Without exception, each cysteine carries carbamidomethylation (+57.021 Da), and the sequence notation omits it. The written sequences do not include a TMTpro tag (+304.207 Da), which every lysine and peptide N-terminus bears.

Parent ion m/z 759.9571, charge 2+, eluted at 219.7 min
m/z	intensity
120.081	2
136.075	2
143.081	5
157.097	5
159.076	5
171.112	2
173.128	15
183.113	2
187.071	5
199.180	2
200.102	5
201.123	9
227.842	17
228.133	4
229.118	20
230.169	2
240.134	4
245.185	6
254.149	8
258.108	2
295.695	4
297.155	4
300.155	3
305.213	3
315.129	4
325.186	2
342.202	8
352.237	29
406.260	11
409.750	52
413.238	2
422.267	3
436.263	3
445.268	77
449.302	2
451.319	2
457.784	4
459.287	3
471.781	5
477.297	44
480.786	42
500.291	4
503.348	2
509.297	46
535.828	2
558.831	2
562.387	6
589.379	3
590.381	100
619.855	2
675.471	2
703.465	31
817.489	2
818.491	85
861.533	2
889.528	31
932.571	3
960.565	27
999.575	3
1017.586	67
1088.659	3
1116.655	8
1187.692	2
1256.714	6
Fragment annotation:
mz,ion
245.19,y2 +LL
406.26,b1 +T
477.30,b2 +A
590.38,b3 +L
703.47,b4 +L
818.49,b5 +D
889.53,b6 +A
960.57,b7 +A
1017.59,b8 +G
1116.66,b9 +V
1187.69,b10 +A
459.29,b2-H2O
999.58,b8-H2O
1256.71,b11-H2O
449.30,a2
562.39,a3
675.47,a4
861.53,a6
932.57,a7
1088.66,a9
143.08,int. AA
157.10,int. GV
159.08,int. AS
171.11,int. VA
173.13,int. SL-CO
183.11,int. SL-H2O
187.07,int. DA
200.10,int. AAG
201.12,int. SL
228.13,int. AGV
229.12,int. LD
258.11,int. DAA
300.16,int. LDA
315.13,int. DAAG
342.20,int. LLD
413.24,int. ALLD
305.21,cleaved tag
Putative IDs:
- TALLDAAGVASLL 99%
Modifications: only the fixed ones; Calculated monoisotopic mass: 1517.8989 Da; Precursor error: +0.5 ppm; Matched intensity: 62%; Cleavages seen: 11 of 12; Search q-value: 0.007; Cleavage: one end was not made by the enzyme

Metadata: Organism: Homo sapiens. Conditions of this sample: method: TMTpro 18-plex, Orbitrap HCD MS2. Protein cleavage by trypsin. Dissociation method: HCD.